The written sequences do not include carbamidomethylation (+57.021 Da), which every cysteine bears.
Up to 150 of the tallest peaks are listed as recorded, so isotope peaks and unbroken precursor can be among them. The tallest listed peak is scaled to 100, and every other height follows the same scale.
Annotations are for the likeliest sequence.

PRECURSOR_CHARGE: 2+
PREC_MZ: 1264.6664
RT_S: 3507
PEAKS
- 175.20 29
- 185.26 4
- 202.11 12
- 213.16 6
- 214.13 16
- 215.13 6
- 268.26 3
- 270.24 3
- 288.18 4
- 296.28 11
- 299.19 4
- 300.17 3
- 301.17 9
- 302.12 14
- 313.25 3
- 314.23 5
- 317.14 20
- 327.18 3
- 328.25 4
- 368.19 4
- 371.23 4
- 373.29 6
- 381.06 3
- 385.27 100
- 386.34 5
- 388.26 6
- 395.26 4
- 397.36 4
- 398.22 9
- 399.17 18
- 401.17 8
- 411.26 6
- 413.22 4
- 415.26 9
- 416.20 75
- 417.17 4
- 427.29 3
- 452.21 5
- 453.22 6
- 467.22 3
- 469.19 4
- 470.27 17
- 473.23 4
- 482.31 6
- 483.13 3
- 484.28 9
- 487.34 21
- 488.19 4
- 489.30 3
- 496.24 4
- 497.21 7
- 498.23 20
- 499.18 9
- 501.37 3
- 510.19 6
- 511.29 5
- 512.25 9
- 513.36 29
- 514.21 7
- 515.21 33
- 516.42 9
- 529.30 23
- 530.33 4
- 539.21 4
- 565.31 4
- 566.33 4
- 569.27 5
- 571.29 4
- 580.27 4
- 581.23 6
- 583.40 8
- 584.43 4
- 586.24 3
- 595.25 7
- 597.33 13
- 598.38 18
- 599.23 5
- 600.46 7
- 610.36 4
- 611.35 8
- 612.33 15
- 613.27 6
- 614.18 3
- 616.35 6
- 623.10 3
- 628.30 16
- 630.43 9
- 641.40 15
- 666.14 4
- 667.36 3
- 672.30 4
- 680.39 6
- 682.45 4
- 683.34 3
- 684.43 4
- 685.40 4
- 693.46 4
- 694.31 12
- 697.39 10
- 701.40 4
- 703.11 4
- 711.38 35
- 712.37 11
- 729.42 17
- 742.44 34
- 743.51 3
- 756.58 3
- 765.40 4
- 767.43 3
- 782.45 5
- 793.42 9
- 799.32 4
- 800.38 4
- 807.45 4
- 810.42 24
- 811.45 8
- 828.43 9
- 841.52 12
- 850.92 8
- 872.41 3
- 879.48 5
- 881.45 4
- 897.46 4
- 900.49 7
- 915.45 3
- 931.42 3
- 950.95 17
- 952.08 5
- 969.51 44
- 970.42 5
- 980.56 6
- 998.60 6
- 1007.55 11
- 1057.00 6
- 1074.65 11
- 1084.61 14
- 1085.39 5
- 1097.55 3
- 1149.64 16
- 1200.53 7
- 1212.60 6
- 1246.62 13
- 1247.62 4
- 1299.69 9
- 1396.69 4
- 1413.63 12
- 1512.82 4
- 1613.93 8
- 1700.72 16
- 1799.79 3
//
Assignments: 175.20 y1+; 288.18 y2+; 385.27 y3+; 513.36 y4+; 641.40 y5+; 742.44 y6+; 841.52 y7+; 969.51 y8+; 1084.61 y9+; 1299.69 y11+; 1413.63 y12+; 1512.82 y13+; 1613.93 y14+; 807.45 y14++; 850.92 y15++; 900.49 y16++; 950.95 y17++; 1007.55 y18++; 214.13 b2+; 301.17 b3+; 416.20 b4+; 515.21 b5+; 628.30 b6+; 729.42 b7+; 828.43 b8+; 915.45 b9+; 270.24 y2-H2O+; 368.19 y3-NH3+; 1396.69 y12-NH3+; 398.22 b4-H2O+; 399.17 b4-NH3+; 497.21 b5-H2O+; 498.23 b5-NH3+; 610.36 b6-H2O+; 611.35 b6-NH3+; 711.38 b7-H2O+; 810.42 b8-H2O+; 897.46 b9-H2O+; 1097.55 b11-H2O+; 388.26 a4+; 487.34 a5+; 701.40 a7+; 800.38 a8+; 386.34 y3+ isotope; 417.17 b4+ isotope; 499.18 b5-NH3+ isotope; 514.21 y4+ isotope; 743.51 y6+ isotope; 970.42 y8+ isotope
Peptide: VNSDVLTVSTVNSQDQVTQKPLR
Match confidence: near certain
Mods: none
Formula: C106H182N32O39
Theoretical neutral mass: 2527.3242 Da
Error: -2.4 ppm
Share of listed intensity explained: 54%
Bond coverage: 20 of 22

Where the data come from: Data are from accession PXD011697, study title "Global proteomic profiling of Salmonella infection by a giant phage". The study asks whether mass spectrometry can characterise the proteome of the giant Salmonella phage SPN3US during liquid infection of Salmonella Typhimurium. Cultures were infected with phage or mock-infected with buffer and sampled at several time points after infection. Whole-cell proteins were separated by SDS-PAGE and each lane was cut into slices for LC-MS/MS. Recorded for this sample: organism: Salmonella enterica serovar Typhimurium; material: cells; medium: M9CA medium with glucose. Enzyme: trypsin. What were the spectra measured on? Orbitrap Fusion Lumos. Low-resolution MS/MS; allow 0.5 m/z on fragment masses.